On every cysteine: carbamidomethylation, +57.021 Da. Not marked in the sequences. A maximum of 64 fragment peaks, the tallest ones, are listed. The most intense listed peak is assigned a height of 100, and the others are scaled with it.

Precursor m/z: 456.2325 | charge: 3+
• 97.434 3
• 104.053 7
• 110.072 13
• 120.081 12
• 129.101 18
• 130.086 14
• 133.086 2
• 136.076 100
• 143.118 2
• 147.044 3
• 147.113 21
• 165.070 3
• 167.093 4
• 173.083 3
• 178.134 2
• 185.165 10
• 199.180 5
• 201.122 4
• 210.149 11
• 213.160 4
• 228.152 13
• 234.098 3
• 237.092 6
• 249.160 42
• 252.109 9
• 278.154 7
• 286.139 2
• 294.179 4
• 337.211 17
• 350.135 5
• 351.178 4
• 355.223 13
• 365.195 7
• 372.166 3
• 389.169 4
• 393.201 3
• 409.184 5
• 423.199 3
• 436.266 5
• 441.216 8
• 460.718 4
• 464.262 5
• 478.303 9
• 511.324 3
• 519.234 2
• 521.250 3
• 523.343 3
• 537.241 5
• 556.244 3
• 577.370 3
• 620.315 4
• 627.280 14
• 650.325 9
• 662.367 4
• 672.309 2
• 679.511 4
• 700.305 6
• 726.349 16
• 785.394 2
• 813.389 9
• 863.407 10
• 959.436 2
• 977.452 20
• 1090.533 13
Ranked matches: {"YILGGHVADYMK": "99%"}
Modifications: none
Chemical formula: C63H95N15O17S
Backbone bonds with an ion: 10 of 11
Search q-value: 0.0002
From protein: Large ribosomal subunit protein uL18 C-terminal eukaryotes domain-containing protein (LOC112288928, A9TXS7)
Measured neutral mass: 1365.676 Da
Peak labels:
* 136.076 = imm(Y)
* 249.160 = a2
* 147.113 = y1
* 977.452 = y9
* 129.101 = y1-H2O
* 726.349 = y6
* 130.086 = y1-NH3
* 627.280 = y5
* 110.072 = imm(H)
* 1090.533 = y10
* 863.407 = y7
* 252.109 = GGH internal
* 441.216 = y3
* 365.195 = LGGH internal
* 278.154 = y2
* 104.053 = imm(M)
* 350.135 = ADY internal
* 460.718 = y8^2+
* 351.178 = GGHV internal
* 556.244 = y4
* 423.199 = y7-H2O^2+
* 286.139 = VAD internal
* 959.436 = y9-H2O

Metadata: Experimental condition: organism: Physcomitrella patens. Digestion enzyme: trypsin. Run on Q Exactive.